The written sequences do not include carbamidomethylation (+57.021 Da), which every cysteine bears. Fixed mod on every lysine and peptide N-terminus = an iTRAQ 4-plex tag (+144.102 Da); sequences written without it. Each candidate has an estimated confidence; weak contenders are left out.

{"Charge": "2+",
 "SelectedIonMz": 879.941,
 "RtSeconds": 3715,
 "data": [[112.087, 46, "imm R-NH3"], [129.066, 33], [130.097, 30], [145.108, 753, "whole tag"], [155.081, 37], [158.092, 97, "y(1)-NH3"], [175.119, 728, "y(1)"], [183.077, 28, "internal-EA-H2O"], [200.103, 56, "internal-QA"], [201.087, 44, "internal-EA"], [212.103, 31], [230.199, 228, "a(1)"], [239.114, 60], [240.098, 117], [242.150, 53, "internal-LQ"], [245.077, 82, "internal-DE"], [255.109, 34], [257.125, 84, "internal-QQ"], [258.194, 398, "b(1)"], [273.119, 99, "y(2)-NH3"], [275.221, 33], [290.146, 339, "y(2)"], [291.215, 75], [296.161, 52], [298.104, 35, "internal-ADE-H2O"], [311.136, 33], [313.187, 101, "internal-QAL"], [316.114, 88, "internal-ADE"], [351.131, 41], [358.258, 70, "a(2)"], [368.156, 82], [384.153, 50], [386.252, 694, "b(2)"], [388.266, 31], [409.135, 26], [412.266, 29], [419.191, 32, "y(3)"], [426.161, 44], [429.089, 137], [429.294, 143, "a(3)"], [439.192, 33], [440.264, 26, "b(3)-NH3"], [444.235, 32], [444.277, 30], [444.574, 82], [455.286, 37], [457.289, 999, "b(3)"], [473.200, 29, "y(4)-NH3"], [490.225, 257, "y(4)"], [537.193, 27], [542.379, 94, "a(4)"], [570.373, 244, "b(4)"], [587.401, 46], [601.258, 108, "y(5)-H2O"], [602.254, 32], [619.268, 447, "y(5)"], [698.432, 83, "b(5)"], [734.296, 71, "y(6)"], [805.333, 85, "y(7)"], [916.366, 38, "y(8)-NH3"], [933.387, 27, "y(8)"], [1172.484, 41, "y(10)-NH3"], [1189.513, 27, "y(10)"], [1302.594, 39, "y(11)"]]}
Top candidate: IQALQQQADEAEDR (almost certain)
Modifications: only the fixed ones | Bond coverage: 13 of 13 | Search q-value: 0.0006

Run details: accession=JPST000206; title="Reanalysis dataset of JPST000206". The material is from Homo sapiens. Conditions of this sample: strain: HCT116; material: cells; extract: IMAC phosphopeptide enrichment; itraq mix: metastatic clone (116, 117) and non-metastatic parent clone (114, 115). Proteins were cut into peptides with trypsin. What were the spectra measured on? LTQ Orbitrap Velos.